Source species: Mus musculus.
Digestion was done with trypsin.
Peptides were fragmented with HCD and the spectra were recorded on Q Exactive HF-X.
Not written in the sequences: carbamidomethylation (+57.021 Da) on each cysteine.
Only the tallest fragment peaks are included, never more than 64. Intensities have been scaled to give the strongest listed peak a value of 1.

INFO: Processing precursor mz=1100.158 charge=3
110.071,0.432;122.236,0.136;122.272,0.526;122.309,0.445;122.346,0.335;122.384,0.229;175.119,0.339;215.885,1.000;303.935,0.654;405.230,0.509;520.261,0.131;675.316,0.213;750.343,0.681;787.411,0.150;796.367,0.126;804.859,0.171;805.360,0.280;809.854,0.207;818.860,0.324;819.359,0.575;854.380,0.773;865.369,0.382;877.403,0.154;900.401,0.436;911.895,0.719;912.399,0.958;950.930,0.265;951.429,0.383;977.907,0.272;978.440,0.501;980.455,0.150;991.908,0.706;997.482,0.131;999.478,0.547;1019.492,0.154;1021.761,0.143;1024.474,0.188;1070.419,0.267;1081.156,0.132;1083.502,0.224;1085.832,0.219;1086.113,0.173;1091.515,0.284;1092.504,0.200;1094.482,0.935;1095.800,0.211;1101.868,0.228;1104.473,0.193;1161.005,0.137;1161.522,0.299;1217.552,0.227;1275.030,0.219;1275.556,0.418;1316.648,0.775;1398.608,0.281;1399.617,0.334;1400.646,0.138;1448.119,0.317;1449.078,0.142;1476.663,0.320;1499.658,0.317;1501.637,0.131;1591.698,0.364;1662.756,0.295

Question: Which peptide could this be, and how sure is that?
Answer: RQNFEMAFSSAETHADCPQLLDTEDMVR - almost certain

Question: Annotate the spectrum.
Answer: [(175.119, "y1"), (405.230, "y3"), (520.261, "y4"), (750.343, "y6"), (865.369, "y7"), (978.440, "y8"), (1316.648, "y11"), (1476.663, "y12"), (1591.698, "y13"), (796.367, "y13²⁺"), (1662.756, "y14"), (900.401, "y15²⁺"), (950.930, "y16²⁺"), (1094.482, "y19²⁺"), (675.316, "b5"), (877.403, "b7"), (1024.474, "b8"), (1398.608, "b12"), (1499.658, "b13"), (818.860, "b14²⁺"), (854.380, "b15²⁺"), (911.895, "b16²⁺"), (991.908, "b17²⁺"), (1104.473, "b19²⁺"), (1161.005, "b20²⁺"), (1217.552, "b21²⁺"), (809.854, "b14-H2O²⁺"), (110.071, "imm. H"), (819.359, "b14²⁺ isotope"), (912.399, "b16²⁺ isotope"), (951.429, "y16²⁺ isotope"), (1399.617, "b12 isotope")]

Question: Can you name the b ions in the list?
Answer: b5, b7, b8, b12, b13, b14, b15, b16, b17, b19, b20 and b21.

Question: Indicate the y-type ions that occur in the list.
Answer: y1, y3, y4, y6, y7, y8, y11, y12, y13, y14, y15, y16 and y19.

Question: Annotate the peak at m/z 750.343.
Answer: Peak at m/z 750.343, assigned y6: the last 6 residues (TEDMVR), charge 1+.